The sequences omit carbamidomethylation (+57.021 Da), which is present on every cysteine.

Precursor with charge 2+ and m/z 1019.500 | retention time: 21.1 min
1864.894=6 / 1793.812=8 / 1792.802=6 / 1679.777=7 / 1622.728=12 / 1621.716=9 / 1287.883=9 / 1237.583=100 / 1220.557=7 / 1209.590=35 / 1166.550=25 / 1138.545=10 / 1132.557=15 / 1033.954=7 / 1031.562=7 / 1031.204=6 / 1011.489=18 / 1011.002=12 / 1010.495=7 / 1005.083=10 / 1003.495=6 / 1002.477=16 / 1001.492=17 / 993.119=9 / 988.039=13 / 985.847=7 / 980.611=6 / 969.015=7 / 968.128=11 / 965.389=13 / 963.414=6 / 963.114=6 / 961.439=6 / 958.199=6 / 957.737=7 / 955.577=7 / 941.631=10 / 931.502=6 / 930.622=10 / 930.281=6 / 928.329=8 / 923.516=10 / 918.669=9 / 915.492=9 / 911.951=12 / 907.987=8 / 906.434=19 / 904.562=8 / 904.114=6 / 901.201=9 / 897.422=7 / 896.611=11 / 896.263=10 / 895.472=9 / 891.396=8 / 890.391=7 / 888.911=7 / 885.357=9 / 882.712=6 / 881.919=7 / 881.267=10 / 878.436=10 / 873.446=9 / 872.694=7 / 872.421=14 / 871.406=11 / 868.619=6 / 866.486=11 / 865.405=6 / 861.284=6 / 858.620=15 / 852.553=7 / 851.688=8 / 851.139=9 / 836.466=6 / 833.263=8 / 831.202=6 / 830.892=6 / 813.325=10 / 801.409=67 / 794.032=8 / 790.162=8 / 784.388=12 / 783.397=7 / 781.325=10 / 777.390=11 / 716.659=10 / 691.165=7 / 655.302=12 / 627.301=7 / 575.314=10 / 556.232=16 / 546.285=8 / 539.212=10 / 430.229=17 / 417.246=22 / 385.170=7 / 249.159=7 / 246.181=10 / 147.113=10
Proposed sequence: YLTNEREPYAPGTEGNVK
Confidence: 99%
Chemical formula: C89H136N24O31 | Explained intensity: 41% | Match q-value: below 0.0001 | From protein: Zinc finger and BTB domain-containing protein 11 (ZBTB11, O95625) | Taxon: Homo sapiens | Residues the ladder does not order: Y1-T3, N4-R6, P11-T13, G15-N16
Annotation:
y1	147.11
y2	246.18
y4	417.25
y5	546.29
y8	801.41
y11	1132.56
y15++	830.89
b6	777.39
b7	906.43
b8	1003.50
b9	1166.55
b10	1237.58
b16	1792.80
y8-H2O	783.40
y8-NH3	784.39
y16-H2O++	872.42
b10-NH3	1220.56
a2	249.16
a7	878.44
a9	1138.55
a10	1209.59
precursor-H2O++	1010.50
precursor-NH3++	1011.00
internal PGTE	385.17
internal PGTEGN	556.23
b16 isotope	1793.81

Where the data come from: Sampled organism(s): Homo sapiens. The study asks how SIRT6 and the anaphase-promoting complex (APC/C) regulate each other during mitosis. HEK293T cells stably expressing FLAG-tagged SIRT6 or an empty vector were arrested in mitosis with paclitaxel, and anti-FLAG immunoprecipitates were analysed by affinity purification mass spectrometry to find SIRT6 interaction partners. Conditions of this sample: strain: HEK293T; material: cells; treatment: paclitaxel (mitotic arrest); time: mitosis; medium: DMEM with 10% fetal bovine serum; extract: anti-FLAG immunoprecipitation, in-gel digest. The protease used was trypsin. MS instrument: Q Exactive HF | fragmentation: HCD.